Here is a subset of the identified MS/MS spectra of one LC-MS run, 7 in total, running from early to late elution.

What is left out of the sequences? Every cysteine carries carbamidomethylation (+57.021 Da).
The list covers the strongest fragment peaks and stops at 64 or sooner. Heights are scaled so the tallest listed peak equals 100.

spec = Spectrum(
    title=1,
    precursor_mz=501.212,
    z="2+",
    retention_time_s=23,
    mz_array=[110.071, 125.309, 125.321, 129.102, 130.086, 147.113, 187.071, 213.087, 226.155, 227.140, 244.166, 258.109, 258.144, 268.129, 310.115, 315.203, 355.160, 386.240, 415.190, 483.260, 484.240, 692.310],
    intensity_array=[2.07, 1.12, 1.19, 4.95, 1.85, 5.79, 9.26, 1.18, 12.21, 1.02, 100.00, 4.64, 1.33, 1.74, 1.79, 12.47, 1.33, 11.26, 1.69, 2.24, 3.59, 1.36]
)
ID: DGHATDEEK - fairly high
Modified residues: none; Calculated monoisotopic mass: 1000.4098 Da; Explained intensity: 11%
Annotated peaks: 147.113 = y1+; 129.102 = y1-H2O+; 110.071 = Imm-H; 130.086 = y1-NH3+; 310.115 = b3+; 415.190 = y7++; 692.310 = y6+; 258.144 = y2-H2O+

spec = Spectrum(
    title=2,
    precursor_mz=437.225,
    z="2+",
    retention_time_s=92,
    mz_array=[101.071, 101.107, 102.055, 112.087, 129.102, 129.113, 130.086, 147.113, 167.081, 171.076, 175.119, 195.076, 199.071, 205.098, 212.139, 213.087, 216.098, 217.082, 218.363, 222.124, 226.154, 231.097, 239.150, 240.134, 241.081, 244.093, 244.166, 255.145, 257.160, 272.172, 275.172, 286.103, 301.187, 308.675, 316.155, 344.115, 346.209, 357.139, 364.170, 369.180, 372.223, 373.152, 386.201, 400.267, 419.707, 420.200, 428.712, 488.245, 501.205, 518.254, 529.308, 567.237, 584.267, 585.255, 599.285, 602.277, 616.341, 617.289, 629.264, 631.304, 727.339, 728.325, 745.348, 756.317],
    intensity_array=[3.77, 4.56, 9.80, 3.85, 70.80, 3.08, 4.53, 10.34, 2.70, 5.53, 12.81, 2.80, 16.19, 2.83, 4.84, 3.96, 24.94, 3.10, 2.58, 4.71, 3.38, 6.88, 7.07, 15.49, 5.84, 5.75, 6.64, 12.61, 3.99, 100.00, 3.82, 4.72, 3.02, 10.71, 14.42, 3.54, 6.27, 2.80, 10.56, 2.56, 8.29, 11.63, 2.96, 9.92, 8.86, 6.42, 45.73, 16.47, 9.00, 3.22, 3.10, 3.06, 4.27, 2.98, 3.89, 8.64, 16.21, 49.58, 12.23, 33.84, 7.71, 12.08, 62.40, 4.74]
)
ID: KQESEPR - high
Modified residues: none; Calculated monoisotopic mass: 872.4352 Da; Explained intensity: 54%
Annotated peaks: 272.172 = y2+; 745.348 = y6+; 617.289 = y5+; 428.712 = parent-NH3++; 488.245 = y4+; 199.071 = internal ES-H2O; 240.134 = b2-NH3+; 175.119 = y1+; 255.145 = y2-NH3+; 728.325 = y6-NH3+; 364.170 = y6-H2O++; 102.055 = Imm-E; 602.277 = b5+; 727.339 = y6-H2O+; 239.150 = b2-H2O+; 101.107 = a1+; 584.267 = b5-H2O+; 257.160 = b2+; 112.087 = Imm-R-NH3; 101.071 = Imm-Q; 217.082 = internal ES; 129.113 = Imm-R; 585.255 = b5-NH3+; 386.201 = b3+; 369.180 = b3-NH3+
Another precursor seems to contribute: GDRGDAGPK (2+, m/z 436.71): 147.113 = y1+; 244.166 = y2+; 301.187 = y3+; 372.223 = y4+; 501.205 = b5+; 629.264 = b7+

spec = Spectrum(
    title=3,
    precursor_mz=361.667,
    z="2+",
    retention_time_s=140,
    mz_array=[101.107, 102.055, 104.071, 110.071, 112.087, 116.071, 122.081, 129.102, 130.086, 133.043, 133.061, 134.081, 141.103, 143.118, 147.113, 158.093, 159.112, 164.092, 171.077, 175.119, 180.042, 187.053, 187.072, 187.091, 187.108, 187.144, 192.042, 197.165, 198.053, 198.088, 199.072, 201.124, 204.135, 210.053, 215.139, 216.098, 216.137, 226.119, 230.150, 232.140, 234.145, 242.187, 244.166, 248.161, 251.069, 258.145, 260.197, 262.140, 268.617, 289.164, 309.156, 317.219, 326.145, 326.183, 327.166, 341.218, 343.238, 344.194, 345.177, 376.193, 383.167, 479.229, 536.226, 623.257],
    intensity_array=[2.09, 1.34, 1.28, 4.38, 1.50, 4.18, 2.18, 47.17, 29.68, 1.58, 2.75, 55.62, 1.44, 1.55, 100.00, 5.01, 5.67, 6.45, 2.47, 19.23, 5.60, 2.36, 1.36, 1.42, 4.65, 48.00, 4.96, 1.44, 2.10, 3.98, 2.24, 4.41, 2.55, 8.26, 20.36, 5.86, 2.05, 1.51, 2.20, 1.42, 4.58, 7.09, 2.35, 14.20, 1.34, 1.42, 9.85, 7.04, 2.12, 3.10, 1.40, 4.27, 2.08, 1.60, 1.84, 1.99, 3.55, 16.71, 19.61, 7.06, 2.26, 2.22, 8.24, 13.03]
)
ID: VSCSGGR - fairly high
Modified residues: only the fixed ones; Calculated monoisotopic mass: 721.3177 Da; Explained intensity: 13%; Taxon: Homo sapiens
Annotated peaks: 175.119 = y1+; 623.257 = y6+; 536.226 = y5+; 376.193 = y4+; 159.112 = a2+; 158.093 = y1-NH3+; 187.108 = b2+; 289.164 = y3+; 268.617 = y5++; 133.043 = Imm-C(cam); 112.087 = Imm-R-NH3; 232.140 = y2+

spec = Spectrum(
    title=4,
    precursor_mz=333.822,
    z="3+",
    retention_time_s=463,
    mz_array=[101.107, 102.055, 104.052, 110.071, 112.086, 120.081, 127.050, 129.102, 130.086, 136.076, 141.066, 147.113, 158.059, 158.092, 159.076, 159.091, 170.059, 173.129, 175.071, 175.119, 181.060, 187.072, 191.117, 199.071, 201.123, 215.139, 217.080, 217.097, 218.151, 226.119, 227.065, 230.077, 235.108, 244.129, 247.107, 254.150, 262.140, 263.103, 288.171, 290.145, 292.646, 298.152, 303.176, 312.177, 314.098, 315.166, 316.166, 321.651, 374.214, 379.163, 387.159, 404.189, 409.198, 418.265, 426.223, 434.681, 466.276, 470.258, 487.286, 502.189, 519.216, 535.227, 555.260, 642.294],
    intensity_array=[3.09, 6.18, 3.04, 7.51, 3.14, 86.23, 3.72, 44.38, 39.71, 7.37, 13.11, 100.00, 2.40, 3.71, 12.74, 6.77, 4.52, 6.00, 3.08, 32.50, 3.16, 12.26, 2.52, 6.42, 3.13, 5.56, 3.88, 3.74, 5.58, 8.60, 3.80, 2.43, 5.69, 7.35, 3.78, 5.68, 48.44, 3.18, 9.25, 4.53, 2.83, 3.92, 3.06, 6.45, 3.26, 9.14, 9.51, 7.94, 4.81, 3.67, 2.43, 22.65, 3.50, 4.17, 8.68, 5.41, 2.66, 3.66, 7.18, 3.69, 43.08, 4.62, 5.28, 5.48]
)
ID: LEDSENHR - fairly high
Modified residues: none; Calculated monoisotopic mass: 998.4417 Da; Explained intensity: 15%
Annotated peaks: 175.119 = y1+; 426.223 = y3+; 321.651 = y5++; 110.071 = Imm-H; 312.177 = y2+; 102.055 = Imm-E; 215.139 = a2+; 642.294 = y5+; 434.681 = y7-H2O++; 555.260 = y4+; 158.092 = y1-NH3+; 379.163 = y6++; 409.198 = y3-NH3+; 112.086 = Imm-R-NH3

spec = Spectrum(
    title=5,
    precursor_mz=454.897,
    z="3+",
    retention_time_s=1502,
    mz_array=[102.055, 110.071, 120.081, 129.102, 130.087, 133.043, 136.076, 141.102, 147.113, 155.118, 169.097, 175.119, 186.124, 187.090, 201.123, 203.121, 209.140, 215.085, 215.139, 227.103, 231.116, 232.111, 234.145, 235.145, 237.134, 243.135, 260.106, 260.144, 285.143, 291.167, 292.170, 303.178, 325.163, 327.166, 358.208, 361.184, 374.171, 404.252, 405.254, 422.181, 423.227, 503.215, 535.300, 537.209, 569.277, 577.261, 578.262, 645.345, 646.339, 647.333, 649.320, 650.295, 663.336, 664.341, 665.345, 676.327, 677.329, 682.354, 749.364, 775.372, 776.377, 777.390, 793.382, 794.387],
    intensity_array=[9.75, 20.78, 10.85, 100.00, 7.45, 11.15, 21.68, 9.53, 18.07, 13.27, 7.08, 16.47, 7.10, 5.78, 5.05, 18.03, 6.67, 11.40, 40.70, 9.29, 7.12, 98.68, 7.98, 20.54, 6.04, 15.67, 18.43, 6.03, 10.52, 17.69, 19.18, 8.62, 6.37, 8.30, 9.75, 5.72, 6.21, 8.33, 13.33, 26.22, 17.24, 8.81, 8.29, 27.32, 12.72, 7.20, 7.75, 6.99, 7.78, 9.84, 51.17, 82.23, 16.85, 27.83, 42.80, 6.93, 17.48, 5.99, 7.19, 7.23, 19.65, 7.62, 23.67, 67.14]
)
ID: HVEESVLHEQR - fairly high
Modified residues: none; Calculated monoisotopic mass: 1361.6688 Da; Explained intensity: 8%; Taxon: Homo sapiens
Annotated peaks: 110.071 = Imm-H; 175.119 = y1+; 569.277 = y4+; 285.143 = y4++; 102.055 = Imm-E; 303.178 = y2+; 209.140 = a2+; 237.134 = b2+
Another precursor seems to contribute: CVLDSCR (2+, m/z 455.20): 260.106 = b2+; 422.181 = y3+; 537.209 = y4+; 650.295 = y5+; 749.364 = y6+

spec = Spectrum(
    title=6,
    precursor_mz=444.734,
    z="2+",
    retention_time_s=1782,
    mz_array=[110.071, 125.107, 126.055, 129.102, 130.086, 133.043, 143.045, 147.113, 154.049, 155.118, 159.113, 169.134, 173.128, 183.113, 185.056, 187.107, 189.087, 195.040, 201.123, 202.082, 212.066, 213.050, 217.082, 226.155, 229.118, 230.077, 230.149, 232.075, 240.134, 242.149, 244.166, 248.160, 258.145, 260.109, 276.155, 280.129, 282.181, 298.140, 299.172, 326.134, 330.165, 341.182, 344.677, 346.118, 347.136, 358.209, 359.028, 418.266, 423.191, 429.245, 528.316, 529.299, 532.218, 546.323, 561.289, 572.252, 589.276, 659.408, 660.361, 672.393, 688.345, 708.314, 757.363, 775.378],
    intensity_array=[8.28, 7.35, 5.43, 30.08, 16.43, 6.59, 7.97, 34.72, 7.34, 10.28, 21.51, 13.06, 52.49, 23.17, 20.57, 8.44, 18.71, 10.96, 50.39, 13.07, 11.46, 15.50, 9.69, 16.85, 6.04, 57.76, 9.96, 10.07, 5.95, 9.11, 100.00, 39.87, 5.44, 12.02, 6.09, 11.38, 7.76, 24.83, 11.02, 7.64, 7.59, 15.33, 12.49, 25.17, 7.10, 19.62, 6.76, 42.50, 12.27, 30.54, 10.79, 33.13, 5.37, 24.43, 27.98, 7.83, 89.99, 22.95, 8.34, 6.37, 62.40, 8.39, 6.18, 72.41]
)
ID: LSVCANPK - high
Modified residues: only the fixed ones; Calculated monoisotopic mass: 887.4535 Da; Explained intensity: 56%; Taxon: Homo sapiens
Annotated peaks: 244.166 = y2+; 589.276 = y5+; 775.378 = y7+; 688.345 = y6+; 173.128 = a2+; 201.123 = b2+; 147.113 = y1+; 429.245 = y4+; 129.102 = y1-H2O+; 346.118 = internal CAN; 183.113 = b2-H2O+; 159.113 = internal SV-CO; 358.209 = y3+; 226.155 = y2-H2O+; 130.086 = y1-NH3+; 341.182 = y3-NH3+; 344.677 = y6++; 260.109 = internal VC; 232.075 = internal CA; 187.107 = internal SV; 572.252 = y5-NH3+; 282.181 = b3-H2O+; 347.136 = internal SVC; 133.043 = Imm-C(cam); 757.363 = y7-H2O+

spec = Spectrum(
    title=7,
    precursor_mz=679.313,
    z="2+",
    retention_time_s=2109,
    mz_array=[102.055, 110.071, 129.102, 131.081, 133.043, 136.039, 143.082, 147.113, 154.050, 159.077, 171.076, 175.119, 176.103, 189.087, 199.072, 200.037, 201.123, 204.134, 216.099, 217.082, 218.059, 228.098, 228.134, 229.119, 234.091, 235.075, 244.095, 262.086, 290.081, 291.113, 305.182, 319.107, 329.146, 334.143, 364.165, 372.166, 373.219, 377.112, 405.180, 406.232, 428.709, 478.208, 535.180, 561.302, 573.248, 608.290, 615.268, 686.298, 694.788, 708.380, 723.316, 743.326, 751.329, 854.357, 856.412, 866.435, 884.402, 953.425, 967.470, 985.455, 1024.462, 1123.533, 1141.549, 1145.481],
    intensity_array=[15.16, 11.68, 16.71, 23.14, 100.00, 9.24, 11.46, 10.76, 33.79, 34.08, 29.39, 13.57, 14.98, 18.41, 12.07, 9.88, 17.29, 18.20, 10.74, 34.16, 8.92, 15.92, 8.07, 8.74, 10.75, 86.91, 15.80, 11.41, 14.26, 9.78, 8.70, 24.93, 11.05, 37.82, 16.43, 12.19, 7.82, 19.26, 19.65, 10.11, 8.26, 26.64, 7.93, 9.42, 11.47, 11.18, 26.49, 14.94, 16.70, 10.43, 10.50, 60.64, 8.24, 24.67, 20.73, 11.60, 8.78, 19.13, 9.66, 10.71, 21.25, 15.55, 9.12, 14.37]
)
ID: SESSTSAFSTPTR - fairly high
Modified residues: none; Calculated monoisotopic mass: 1356.6157 Da; Explained intensity: 12%; Taxon: Homo sapiens
Annotated peaks: 217.082 = b2+; 189.087 = a2+; 1123.533 = y11-H2O+; 102.055 = Imm-E; 175.119 = y1+; 199.072 = b2-H2O+; 866.435 = y8+; 561.302 = y5+; 1141.549 = y11+; 373.219 = y3+
Another precursor seems to contribute: TGCTDINECEIGAHNCGK (3+, m/z 679.28): 147.113 = y1+; 159.077 = b2+; 204.134 = y2+; 319.107 = b3+; 364.165 = y3+; 478.208 = y4+; 535.180 = b5+; 615.268 = y5+; 743.326 = y7+; 856.412 = y8+; 985.455 = y9+; 1145.481 = y10+

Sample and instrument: Species in the dataset: Homo sapiens and Mus musculus. Digestion: trypsin. Setup: Q Exactive, HCD.